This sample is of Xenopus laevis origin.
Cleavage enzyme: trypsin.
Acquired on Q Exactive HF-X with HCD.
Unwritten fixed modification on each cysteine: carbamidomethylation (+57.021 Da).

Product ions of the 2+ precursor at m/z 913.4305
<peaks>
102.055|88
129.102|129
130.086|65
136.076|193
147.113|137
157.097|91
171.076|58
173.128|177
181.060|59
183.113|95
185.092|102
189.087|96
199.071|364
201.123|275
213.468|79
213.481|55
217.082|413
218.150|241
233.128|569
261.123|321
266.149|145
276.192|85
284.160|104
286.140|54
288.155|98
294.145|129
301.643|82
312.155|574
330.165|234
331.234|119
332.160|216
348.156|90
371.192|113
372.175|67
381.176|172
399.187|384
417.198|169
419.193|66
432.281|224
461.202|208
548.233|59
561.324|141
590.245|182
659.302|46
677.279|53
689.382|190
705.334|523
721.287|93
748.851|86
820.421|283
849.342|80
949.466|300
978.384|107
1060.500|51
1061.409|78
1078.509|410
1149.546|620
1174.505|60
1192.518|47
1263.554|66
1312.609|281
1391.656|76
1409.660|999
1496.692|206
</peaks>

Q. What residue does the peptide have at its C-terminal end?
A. Lysine [K].

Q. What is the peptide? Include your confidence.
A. ESLSPYAEEMQETLAK
Conf.: near certain
Lower-ranked matches: nothing close

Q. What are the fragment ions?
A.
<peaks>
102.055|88 a_1
129.102|129 y_1-H2O
130.086|65 y_1-NH3
136.076|193 imm. Y
147.113|137 y_1
157.097|91 int. SP-CO
171.076|58 unassigned
173.128|177 unassigned
181.060|59 unassigned
183.113|95 unassigned
185.092|102 int. SP
189.087|96 a_2
199.071|364 b_2-H2O
201.123|275 y_2-NH3
213.468|79 unassigned
213.481|55 unassigned
217.082|413 b_2
218.150|241 y_2
233.128|569 int. PY-CO
261.123|321 int. PY
266.149|145 unassigned
276.192|85 unassigned
284.160|104 unassigned
286.140|54 unassigned
288.155|98 int. SLS
294.145|129 unassigned
301.643|82 unassigned
312.155|574 b_3-H2O
330.165|234 b_3
331.234|119 y_3
332.160|216 int. PYA
348.156|90 int. SPY
371.192|113 unassigned
372.175|67 unassigned
381.176|172 unassigned
399.187|384 b_4-H2O
417.198|169 b_4
419.193|66 int. SPYA
432.281|224 y_4
461.202|208 int. PYAE
548.233|59 unassigned
561.324|141 y_5
590.245|182 int. PYAEE
659.302|46 b_6-H2O
677.279|53 unassigned
689.382|190 y_6
705.334|523 y_12++
721.287|93 int. PYAEEM
748.851|86 y_13++
820.421|283 y_7
849.342|80 unassigned
949.466|300 y_8
978.384|107 unassigned
1060.500|51 y_9-H2O
1061.409|78 unassigned
1078.509|410 y_9
1149.546|620 y_10
1174.505|60 unassigned
1192.518|47 unassigned
1263.554|66 unassigned
1312.609|281 y_11
1391.656|76 y_12-H2O
1409.660|999 y_12
1496.692|206 y_13
</peaks>

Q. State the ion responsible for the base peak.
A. For m/z 1409.660, the assignment is y_12: the last 12 residues (PYAEEMQETLAK), charge 1+.